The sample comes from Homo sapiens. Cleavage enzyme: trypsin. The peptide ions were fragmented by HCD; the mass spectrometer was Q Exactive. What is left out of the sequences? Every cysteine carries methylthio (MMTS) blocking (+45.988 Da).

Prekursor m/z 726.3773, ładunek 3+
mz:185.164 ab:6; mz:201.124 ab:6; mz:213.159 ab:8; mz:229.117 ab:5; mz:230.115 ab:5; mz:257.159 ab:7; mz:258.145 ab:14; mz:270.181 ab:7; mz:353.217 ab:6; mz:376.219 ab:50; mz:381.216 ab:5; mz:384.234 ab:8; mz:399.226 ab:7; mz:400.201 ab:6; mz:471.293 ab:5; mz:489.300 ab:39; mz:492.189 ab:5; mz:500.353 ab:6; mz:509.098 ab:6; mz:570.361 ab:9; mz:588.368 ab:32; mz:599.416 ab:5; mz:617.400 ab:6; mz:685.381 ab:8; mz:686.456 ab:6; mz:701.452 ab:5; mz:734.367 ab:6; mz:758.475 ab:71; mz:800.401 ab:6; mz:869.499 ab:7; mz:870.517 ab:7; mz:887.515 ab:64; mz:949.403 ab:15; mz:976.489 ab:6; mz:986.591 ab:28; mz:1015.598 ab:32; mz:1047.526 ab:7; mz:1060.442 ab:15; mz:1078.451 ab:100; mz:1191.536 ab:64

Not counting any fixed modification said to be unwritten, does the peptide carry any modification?
No reportable modification.

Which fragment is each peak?
* 376.22 = y3 +TQK
* 489.30 = y4 +L
* 588.37 = y5 +V
* 701.45 = y6 +L
* 758.48 = y7 +G
* 887.52 = y8 +E
* 986.59 = y9 +V
* 570.36 = b6
* 685.38 = b7 +D
* 800.40 = b8 +D
* 949.40 = b9 +C
* 1078.45 = b10 +E
* 1191.54 = b11 +L
* 257.16 = y2-18
* 258.15 = y2-17
* 471.29 = y4-18
* 869.50 = y8-18
* 1060.44 = b10-18
* 185.16 = internal LV-28
* 201.12 = internal ID-28
* 213.16 = internal LV
* 229.12 = internal ID
* 270.18 = internal GLV
* 509.10 = internal DDCE

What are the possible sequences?
KLGGTIDDCELVEGLVLTQK
Probability correct: 99%

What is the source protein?
T-complex protein 1 subunit delta (CCT4, P50991), residues 213 to 232.